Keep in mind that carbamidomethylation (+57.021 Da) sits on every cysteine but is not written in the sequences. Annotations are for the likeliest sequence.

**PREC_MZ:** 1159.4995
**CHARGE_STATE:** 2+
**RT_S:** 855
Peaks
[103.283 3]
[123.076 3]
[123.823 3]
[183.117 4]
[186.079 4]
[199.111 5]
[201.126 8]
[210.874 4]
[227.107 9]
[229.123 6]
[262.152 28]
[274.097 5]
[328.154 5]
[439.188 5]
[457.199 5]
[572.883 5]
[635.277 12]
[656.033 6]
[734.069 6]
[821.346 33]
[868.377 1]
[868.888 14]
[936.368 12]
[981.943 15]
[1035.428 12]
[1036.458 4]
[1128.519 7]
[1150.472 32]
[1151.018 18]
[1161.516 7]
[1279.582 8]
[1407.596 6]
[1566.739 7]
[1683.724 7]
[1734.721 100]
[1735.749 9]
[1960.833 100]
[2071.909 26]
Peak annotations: 201.126 is a_2, 229.123 is b_2, 262.152 is y_2, 328.154 is internal-EPT, 635.277 is y_5, 821.346 is y_7, 936.368 is y_8, 1035.428 is y_9, 1150.472 is y_10, 1407.596 is y_12, 1683.724 is b_15, 1734.721 is y_15, 1960.833 is y_17, 2071.909 is y_18-H2O
First choice: EVEPEPTEEKDVDADEEDSR
Confidence: high, 90%
Could also be: none in contention
Calculated monoisotopic mass: 2316.9717 Da
Mass error: +5.5 ppm
Matched intensity: 71%
Backbone bonds with an ion: 10 of 19
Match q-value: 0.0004
Organism: Mus musculus
Neutral mass: 2316.984 Da

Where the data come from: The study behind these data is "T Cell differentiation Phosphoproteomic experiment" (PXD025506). The sample was prepared from Mus musculus. The study asks how T cell receptor, TGF-beta receptor and IL-6 receptor signals combine to shape early kinase signalling during regulatory T cell versus Th17 induction. D10.G4.1 mouse CD4+ T cells were left unactivated or stimulated for 10 min with combinations of CD3/CD28 beads, TGF-beta1 and IL-6 (four biological replicates), and phosphopeptides were quantified label-free. Cells lysed in SDS, S-trap digestion with trypsin, C18 desalting, Fe-NTA phosphopeptide enrichment on AssayMAP Bravo; nanoACQUITY C18 100-min gradient, Q Exactive positive mode DDA, PEAKS label-free quantitation. Recorded for this sample: strain: D10.G4.1 T cell line; material: CD4+ T cells; time: 10 min; medium: RPMI 1640 with 10% fetal bovine serum and IL-2; extract: Fe-NTA phosphopeptide enrichment of tryptic digest. enzyme=trypsin. Acquisition was done on Q Exactive HF.